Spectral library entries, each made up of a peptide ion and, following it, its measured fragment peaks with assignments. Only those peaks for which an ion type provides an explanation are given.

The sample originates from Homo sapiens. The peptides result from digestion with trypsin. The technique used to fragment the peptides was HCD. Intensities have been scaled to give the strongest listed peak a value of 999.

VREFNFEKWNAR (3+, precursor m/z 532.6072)
120.081 648 b2-NH3^2
175.119 999 y1
360.199 172 y3
385.219 85 b3
546.278 540 y4
646.330 340 b5
674.373 265 y5
922.440 153 b7
1219.599 61 b9-NH3
Match confidence: very strong

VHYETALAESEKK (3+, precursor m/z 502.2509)
110.071 327 H immonium
129.102 999 y1-H2O
130.086 158 y1-NH3
136.076 157 Y immonium
147.113 296 y1
237.134 62 b2
491.283 47 y4
496.258 55 prec-H2O^3
620.323 61 y5
691.361 126 y6
701.323 87 b6
804.445 31 y7
814.411 24 b7
875.487 20 y8
Match confidence: very strong

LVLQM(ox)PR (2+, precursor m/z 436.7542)
175.119 220 y1
185.165 999 a2
213.159 540 b2
272.171 122 y2
330.678 55 y5^2
355.209 38 y3-CH4SO
419.208 76 y3
483.267 127 y4-CH4SO
596.351 719 y5-CH4SO
660.351 650 y5
695.419 117 y6-CH4SO
759.420 106 y6
Match confidence: very strong

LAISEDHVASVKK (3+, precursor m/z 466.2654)
110.071 528 H immonium
129.102 999 y1-H2O
130.086 257 y1-NH3
147.113 393 y1
157.133 676 a2
185.128 309 b2
275.207 117 y2
384.739 69 y7^2
469.168 58 SEDH internal
550.290 526 y10^2
606.833 262 y11^2
642.352 195 y12^2
768.471 109 y7
883.497 74 y8
1012.540 57 y9
1081.564 25 y10-H2O
1099.573 177 y10
Match confidence: very strong

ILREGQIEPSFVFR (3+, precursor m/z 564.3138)
120.081 484 F immonium
175.119 307 y1
199.180 323 a2
227.102 80 EP internal
227.175 119 b2
322.187 71 y2
376.708 114 y6^2
421.255 74 y3
431.229 34 PSFV internal
568.324 103 y4
655.356 243 y5
669.403 113 a6
697.398 606 b6
752.408 999 y6
782.488 186 a7
810.485 179 b7
863.442 72 y7-H2O
881.450 91 y7
911.531 94 a8
939.526 165 b8
Match confidence: very strong

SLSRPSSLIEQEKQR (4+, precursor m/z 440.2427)
173.128 999 a2
175.119 282 y1
201.123 157 b2
303.178 68 y2
335.685 55 y5-H2O^2
336.177 38 y5-NH3^2
519.949 414 y13^3
560.316 117 y4
610.327 161 b6-H2O
628.341 371 b6
688.373 211 y5
799.405 65 y6-H2O
800.390 62 y6-NH3
817.415 251 y6
930.501 54 y7
Match confidence: very strong